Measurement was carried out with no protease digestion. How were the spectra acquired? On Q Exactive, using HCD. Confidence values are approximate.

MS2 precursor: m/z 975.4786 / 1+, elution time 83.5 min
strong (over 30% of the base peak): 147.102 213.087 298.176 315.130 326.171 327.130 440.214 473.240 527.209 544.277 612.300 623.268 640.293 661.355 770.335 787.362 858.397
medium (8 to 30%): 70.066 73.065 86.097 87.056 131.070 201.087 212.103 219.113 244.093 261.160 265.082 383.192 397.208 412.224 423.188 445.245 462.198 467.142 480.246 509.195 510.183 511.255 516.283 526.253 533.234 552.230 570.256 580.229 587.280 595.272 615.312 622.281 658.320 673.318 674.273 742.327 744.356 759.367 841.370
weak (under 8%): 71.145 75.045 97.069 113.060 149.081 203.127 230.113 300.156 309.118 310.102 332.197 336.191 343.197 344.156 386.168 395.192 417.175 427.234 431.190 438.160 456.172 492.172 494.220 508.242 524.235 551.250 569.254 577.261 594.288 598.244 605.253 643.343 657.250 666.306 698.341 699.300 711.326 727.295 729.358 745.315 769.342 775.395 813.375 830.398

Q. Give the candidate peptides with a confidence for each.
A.
  AENPDIFAV 99%

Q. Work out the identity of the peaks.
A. Imm-P = 70.066; Imm-L/I = 86.097; Imm-N = 87.056; b2 = 201.087; b3 = 315.130; int. PDI = 326.171; int. NPD = 327.130; int. IFA = 332.197; y3 = 336.191; int. NPDI = 440.214; int. ENPD = 456.172; int. PDIF = 473.240; b5-H2O = 509.195; b5-NH3 = 510.183; b5 = 527.209; int. PDIFA = 544.277; a6 = 612.300; b6-H2O = 622.281; b6-NH3 = 623.268; b6 = 640.293; y6-H2O = 643.343; y6 = 661.355; a7 = 759.367; b7-NH3 = 770.335; y7 = 775.395; b7 = 787.362; b8-NH3 = 841.370; b8 = 858.397